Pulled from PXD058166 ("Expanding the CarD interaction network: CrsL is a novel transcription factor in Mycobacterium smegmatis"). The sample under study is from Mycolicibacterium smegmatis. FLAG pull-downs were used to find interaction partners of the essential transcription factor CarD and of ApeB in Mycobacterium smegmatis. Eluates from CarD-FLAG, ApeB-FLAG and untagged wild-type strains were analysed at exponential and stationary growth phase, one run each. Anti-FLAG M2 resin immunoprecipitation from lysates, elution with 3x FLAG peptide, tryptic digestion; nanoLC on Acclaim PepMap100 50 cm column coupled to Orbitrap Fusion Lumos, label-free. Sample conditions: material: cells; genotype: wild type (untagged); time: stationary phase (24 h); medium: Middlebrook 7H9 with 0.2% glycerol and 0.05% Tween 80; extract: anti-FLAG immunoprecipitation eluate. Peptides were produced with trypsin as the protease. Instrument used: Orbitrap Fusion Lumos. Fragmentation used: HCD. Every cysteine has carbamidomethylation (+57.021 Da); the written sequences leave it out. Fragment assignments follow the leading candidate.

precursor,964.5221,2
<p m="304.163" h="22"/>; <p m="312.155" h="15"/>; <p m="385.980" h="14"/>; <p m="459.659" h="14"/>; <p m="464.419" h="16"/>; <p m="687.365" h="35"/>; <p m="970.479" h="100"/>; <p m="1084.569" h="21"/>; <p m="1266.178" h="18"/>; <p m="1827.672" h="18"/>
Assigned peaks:
687.365: y6
970.479: y9
304.163: b3
First choice: FVGLIDTVLPGEPIDQSK 60%
Measured neutral mass: 1927.030 Da